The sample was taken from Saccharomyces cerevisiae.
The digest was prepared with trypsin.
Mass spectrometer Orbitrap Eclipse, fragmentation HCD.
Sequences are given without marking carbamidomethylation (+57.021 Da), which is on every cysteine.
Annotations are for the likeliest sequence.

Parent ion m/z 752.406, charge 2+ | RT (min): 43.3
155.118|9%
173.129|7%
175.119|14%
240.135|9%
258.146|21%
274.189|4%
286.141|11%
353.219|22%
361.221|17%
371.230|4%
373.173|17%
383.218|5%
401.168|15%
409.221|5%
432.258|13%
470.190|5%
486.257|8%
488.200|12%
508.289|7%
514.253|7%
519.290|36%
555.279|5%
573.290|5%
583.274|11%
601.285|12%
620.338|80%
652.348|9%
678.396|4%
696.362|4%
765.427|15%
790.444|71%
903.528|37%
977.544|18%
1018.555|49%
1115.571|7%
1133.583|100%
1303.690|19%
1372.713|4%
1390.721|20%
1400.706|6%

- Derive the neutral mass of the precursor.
  M = (m/z − 1.00728) × 2 = 1502.797 Da.

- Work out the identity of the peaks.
  175.119  y1
274.189  y2
361.221  y3
432.258  y4
519.290  y5
620.338  y6
790.444  y7
903.528  y8
1018.555  y9
1133.583  y10
1303.690  y11
652.348  y11^2+
1390.721  y12
371.230  b3
486.257  b4
601.285  b5
1115.571  y10-H2O
1372.713  y12-H2O
353.219  b3-H2O
583.274  b5-H2O
696.362  b6-H2O
173.129  a2
573.290  a5
240.135  int(SK(+42.01)-H2O)
258.146  int(SK(+42.01))
286.141  int(K(+42.01)D)
373.173  int(SK(+42.01)D)
401.168  int(K(+42.01)DD)
488.200  int(SK(+42.01)DD)
514.253  int(K(+42.01)DDL)

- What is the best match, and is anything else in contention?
  ISK(+42.01)DDLK(+42.01)TSASVR
How sure: 90%

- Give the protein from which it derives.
  Retrograde regulation protein 2 (RTG2, P32608), residues 546 to 558.

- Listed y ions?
  y1, y2, y3, y4, y5, y6, y7, y8, y9, y10, y11 and y12.

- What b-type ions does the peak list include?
  b3, b4 and b5.